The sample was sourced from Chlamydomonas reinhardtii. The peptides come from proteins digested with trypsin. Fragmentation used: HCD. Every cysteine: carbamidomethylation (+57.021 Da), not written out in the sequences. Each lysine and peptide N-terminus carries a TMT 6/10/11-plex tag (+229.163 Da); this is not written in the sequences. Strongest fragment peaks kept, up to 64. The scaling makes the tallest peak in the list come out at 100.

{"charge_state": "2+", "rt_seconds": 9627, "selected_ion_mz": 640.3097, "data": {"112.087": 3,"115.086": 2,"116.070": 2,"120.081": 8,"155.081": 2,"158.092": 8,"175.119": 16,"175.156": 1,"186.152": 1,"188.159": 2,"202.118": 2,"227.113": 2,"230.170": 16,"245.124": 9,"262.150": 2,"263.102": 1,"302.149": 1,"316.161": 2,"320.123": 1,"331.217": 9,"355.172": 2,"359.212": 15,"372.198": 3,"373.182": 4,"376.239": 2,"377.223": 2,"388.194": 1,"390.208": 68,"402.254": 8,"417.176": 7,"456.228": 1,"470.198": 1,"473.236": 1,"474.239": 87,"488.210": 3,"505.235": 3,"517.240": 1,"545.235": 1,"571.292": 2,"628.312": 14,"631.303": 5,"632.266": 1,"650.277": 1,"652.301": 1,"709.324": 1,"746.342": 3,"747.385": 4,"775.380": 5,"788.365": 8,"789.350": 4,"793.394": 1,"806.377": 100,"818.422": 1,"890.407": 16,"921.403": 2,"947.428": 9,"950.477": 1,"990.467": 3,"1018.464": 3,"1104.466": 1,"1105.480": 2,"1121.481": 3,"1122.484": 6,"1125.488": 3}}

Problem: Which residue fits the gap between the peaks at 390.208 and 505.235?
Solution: Gap 115.027: aspartate (D), residue mass 115.027.

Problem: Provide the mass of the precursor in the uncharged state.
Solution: Neutral mass: 1278.605 Da; formula: (m/z − 1.00728) × 2.

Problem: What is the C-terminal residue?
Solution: The residue is arginine (R).

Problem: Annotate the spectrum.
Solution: 175.12 y1, 262.15 y2, 390.21 y4, 505.24 y5, 652.30 y6, 709.32 y7, 806.38 y8, 921.40 y9, 359.21 b1, 474.24 b2, 571.29 b3, 628.31 b4, 775.38 b5, 890.41 b6, 947.43 b7, 1018.46 b8, 158.09 y1-NH3, 245.12 y2-NH3, 316.16 y3-NH3, 372.20 y4-H2O, 373.18 y4-NH3, 488.21 y5-NH3, 788.37 y8-H2O, 789.35 y8-NH3, 456.23 b2-H2O, 331.22 a1, 747.39 a5, 990.47 a8, 631.30 precursor-H2O 2+, 155.08 PG internal, 263.10 FD internal, 302.15 PGF internal, 320.12 GFD internal, 417.18 DPGF internal, 545.24 PGFDGA internal, 112.09 imm. R-NH3, 120.08 imm. F, 230.17 tag ion

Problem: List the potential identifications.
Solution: EDPGFDGASR
Confidence in the match: 99%